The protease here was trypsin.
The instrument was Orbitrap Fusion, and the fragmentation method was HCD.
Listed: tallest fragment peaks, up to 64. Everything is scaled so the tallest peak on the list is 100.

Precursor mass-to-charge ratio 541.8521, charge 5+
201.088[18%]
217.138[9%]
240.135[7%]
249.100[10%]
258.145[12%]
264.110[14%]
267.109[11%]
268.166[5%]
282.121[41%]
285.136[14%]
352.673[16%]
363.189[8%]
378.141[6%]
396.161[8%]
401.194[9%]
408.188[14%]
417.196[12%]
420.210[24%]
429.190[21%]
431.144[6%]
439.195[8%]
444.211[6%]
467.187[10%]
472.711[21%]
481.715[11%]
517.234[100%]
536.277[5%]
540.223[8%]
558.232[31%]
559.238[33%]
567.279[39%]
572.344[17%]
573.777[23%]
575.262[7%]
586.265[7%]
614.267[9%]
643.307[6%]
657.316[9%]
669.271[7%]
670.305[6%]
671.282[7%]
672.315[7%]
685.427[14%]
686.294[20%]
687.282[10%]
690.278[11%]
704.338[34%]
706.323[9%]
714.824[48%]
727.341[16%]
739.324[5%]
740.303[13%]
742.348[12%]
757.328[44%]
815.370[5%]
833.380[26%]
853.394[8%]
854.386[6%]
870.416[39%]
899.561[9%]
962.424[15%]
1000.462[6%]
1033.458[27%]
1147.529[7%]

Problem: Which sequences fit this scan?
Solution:
1. SGHFEQAIKEGEDMIAEEHFGSEK - very strong

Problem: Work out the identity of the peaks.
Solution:
517.23  y9++
714.82  b13++
757.33  b7
282.12  b3
870.42  b8
567.28  y5
704.34  y6
558.23  b5
1033.46  y9
833.38  y7
420.21  y4
573.78  y10++
472.71  y8-H2O++
429.19  b4
686.29  b6
201.09  AE internal
352.67  y6++
962.42  y8
285.14  HF internal
264.11  b3-H2O
408.19  y7-H2O++
740.30  b7-NH3
417.20  y7++
258.15  y2-H2O
267.11  EH internal
481.72  y8++
467.19  AEEH internal
249.10  EH-H2O internal
657.32  b12++
401.19  a4
853.39  b8-NH3
540.22  b5-H2O
363.19  y3
669.27  b6-NH3
444.21  KEGE internal
854.39  y22+++
431.14  EGED internal
815.37  y7-H2O
739.32  b7-H2O

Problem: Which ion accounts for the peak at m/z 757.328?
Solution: The peak at m/z 757.328 is b7: the first 7 residues (SGHFEQA), charge 1+.

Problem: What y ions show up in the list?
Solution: y3, y4, y5, y6, y7, y8, y9, y10 and y22.